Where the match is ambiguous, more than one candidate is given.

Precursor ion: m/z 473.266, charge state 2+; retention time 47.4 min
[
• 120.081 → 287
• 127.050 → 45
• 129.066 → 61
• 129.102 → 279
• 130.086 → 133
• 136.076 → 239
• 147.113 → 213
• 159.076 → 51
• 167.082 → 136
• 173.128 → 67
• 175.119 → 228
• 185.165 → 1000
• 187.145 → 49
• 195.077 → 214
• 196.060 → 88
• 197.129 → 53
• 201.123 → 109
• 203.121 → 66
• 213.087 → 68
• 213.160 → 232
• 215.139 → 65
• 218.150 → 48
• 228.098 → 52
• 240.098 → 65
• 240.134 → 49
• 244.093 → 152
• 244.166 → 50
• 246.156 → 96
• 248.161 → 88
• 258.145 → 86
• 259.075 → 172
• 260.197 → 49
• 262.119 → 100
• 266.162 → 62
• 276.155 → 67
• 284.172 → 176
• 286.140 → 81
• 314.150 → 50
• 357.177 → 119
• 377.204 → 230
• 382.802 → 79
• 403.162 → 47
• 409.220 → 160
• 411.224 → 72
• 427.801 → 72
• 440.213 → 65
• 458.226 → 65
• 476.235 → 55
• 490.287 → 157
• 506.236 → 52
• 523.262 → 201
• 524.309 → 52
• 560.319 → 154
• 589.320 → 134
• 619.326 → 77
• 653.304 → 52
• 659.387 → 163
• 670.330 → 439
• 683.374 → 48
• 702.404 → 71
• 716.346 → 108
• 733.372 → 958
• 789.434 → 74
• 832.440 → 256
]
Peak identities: y1 147.113 | y2 276.155 | y3 377.204 | y4 490.287 | y5 619.326 | y6 733.372 | y7 832.440 | b2 213.160 | y1-H2O 129.102 | y1-NH3 130.086 | y2-H2O 258.145 | y6-NH3 716.346 | a2 185.165 | internal NEL 357.177 | internal NELT 458.226
Candidate sequences: {"LVNELTEK": "very high, 99%"}
Modifications: none; Chemical formula: C41H72N10O15; Share of listed intensity explained: 44%; Bond coverage: 7 of 7; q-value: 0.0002; Protein: Kinectin (KTN1, Q86UP2); Organism: Homo sapiens

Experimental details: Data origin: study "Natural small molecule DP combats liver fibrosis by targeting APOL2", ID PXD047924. The sample is from Homo sapiens. Experimental condition: strain: LX-2; material: hepatic stellate cell lysate (in vitro labeling); comparison: 10 µM DP-PT probe versus no-probe control. Enzyme: trypsin. The peptide ions were fragmented by HCD; the mass spectrometer was Q Exactive.